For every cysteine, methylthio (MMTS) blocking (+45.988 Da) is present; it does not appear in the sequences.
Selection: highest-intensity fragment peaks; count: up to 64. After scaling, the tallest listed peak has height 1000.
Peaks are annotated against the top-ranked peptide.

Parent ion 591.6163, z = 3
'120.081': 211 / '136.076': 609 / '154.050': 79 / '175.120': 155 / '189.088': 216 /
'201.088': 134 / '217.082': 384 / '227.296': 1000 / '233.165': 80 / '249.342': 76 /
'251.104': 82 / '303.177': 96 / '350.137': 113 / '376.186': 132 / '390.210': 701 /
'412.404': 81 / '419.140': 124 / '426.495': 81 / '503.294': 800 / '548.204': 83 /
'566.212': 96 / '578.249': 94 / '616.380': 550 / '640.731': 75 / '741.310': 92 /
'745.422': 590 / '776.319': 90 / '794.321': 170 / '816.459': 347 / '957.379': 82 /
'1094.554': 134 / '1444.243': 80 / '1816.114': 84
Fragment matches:
mz,ion
175.12,y1 +R
303.18,y2 +Q
390.21,y3 +S
503.29,y4 +I
616.38,y5 +L
745.42,y6 +E
816.46,y7 +A
1094.55,y9 +DY
217.08,b2 +SE
419.14,b4 +SD
566.21,b5 +F
794.32,b7 +LD
957.38,b8 +Y
548.20,b5-H2O
189.09,a2
201.09,internal AE
350.14,internal SDF
376.19,internal DFL
120.08,F immonium
136.08,Y immonium
Putative peptide: SESDFLDYAELISQR (almost certain)
Elemental formula: C77H117N19O29
Mass error: +0.3 ppm
Share of listed intensity explained: 74%
Measured neutral mass: 1771.827 Da

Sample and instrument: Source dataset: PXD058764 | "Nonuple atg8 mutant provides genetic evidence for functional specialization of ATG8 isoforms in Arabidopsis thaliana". Sample organism: Arabidopsis thaliana. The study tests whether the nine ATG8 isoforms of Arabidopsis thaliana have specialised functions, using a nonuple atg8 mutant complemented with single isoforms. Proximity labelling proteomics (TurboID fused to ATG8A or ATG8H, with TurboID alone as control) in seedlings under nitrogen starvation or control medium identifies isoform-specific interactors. Sample conditions: strain: Col-0; material: seedlings, 7-day-old; extract: streptavidin pull-down of biotinylated proteins, on-bead trypsin digest. The proteins had been digested by trypsin. Setup: Orbitrap Exploris 480, HCD.